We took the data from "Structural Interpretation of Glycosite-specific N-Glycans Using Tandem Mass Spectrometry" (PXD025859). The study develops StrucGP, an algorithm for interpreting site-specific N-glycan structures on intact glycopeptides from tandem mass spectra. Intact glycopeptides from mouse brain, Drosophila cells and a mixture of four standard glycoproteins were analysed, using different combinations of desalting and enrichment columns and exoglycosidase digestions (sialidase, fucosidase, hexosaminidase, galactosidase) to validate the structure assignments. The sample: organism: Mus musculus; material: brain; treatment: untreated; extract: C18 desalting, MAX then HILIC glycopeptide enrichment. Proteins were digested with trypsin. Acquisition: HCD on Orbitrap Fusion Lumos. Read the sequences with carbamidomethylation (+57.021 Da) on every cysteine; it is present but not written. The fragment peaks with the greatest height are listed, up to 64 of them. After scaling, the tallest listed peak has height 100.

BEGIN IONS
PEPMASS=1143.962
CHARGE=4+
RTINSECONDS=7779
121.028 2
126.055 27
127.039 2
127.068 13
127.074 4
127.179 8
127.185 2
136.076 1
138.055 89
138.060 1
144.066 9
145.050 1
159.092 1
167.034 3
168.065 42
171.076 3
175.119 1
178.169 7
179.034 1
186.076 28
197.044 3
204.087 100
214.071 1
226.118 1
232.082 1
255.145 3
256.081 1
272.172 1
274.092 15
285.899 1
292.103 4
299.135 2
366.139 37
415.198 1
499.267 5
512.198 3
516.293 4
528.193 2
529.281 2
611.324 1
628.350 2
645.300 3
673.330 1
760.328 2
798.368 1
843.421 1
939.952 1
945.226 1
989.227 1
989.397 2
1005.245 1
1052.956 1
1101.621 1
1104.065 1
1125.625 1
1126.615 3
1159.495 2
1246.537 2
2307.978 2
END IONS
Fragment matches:
y1 +R: 175.119
y5: 645.300
y6 +D: 760.328
y8 +ND: 989.397
y10 +GL: 1159.495
y11 +S: 1246.537
b3 +LDW: 415.198
HexNAc fragment: 138.055
HexNAc fragment: 144.066
HexNAc-2H2O: 168.065
HexNAc-H2O: 186.076
HexNAc: 204.087
HexHexNAc: 366.139
HexHexNAcFuc: 512.198
Hex2HexNAc: 528.193
Y0^2: 1052.956
Y1: 2307.978
immonium Y: 136.076
immonium W: 159.092
Peptide call: LDWLGNCSGLNDDSYGYR with an N-glycan of about 2467 Da, composition not settled, taking the precursor as the M+1 isotope peak
Match probability: 90%
Measured neutral mass: 4571.819 Da